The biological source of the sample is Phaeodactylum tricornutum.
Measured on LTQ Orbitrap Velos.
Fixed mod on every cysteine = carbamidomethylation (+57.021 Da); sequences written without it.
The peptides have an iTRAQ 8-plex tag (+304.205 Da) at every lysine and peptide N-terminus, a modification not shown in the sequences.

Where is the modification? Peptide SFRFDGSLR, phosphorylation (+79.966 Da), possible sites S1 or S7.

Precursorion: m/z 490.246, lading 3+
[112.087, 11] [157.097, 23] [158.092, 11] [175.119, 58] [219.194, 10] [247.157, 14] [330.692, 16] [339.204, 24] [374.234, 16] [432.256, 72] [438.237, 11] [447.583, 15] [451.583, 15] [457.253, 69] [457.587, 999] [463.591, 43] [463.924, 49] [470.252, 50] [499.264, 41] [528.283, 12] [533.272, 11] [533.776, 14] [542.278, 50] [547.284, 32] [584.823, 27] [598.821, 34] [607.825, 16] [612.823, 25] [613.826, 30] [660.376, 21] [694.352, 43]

y(4) at 432.256, y(5) at 547.284 and y(6) at 694.352 can be explained by S1 but not by S7. Site = S1; peptide = S[Phospho]FRFDGSLR.

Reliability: very strong, 99%
Peaks accounted for: p-H3PO4^3 at 457.587 | y(4) at 432.256 | y(1) at 175.119 | b(7)-H3PO4^2 at 542.278 | b(5)-H3PO4^2 at 470.252 | y(6) at 694.352 | y(8)^2 at 499.264 | b(8)-H3PO4^2 at 598.821 | y(5) at 547.284 | b(3)-H3PO4^2 at 339.204 | immonium R-NH3 at 112.087 | y(1)-NH3 at 158.092